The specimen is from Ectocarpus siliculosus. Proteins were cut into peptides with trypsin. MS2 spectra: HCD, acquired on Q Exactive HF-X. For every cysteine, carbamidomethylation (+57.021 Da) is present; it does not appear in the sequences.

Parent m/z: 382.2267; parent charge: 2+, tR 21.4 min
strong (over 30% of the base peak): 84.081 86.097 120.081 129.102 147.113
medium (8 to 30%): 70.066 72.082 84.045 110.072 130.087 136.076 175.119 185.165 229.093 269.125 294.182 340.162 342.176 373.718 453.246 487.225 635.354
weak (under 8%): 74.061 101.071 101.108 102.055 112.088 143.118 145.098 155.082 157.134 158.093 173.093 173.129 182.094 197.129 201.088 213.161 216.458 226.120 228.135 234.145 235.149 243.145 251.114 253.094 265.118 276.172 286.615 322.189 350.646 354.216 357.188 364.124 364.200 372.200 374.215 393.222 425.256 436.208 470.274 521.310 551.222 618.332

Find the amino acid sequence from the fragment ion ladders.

The neutral mass of the precursor (m/z 382.2267, 2+) is 762.439 Da.

y series from the C-terminal end, starting value H2O + H+ (19.018):
y1 147.113: +128.095 = K
y2 294.182: +147.069 = F
y? 521.310: +227.128 = possibly A + R, or L/I + N, or Q + V (order not shown)
y? 635.354: +114.044 = a gap consistent with N, or G + G
Last y ion to MH+: 128.09 = K

Series: b; read from: N-terminus; start: a proton (1.007):
b? 243.145: +242.138 = possibly E + L/I, or K + N (order not shown)
b? 357.188: +114.043 = a gap consistent with N, or G + G
b? 470.274: +113.086 = L/I
What remains between the final b ion and the whole peptide (MH+, less water)? 275.16 = possibly F + K (order not shown)

Together the steps give K[114.044 Da][114.043 Da]LFK, with each open stretch written as its mass. Any L could be I.

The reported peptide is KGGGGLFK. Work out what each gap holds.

- GG: calculated 114.043, observed 114.044
- GG: calculated 114.043, observed 114.043
Its calculated mass is 762.439 Da, and the precursor gives 762.439.

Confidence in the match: very strong, 98%
Fragment annotation: 147.113 [y1] | 294.182 [y2] | 521.310 [y5] | 635.354 [y7] | 243.145 [b3] | 357.188 [b5] | 470.274 [b6] | 129.102 [y1-H2O] | 130.087 [y1-NH3] | 276.172 [y2-H2O] | 618.332 [y7-NH3] | 226.120 [b3-NH3] | 340.162 [b5-NH3] | 453.246 [b6-NH3] | 101.108 [a1] | 373.718 [precursor-NH3^2] | 228.135 [internal GGL] | 229.093 [internal GGGG] | 84.081 [imm(K-NH3)] | 86.097 [imm(L/I)] | 120.081 [imm(F)]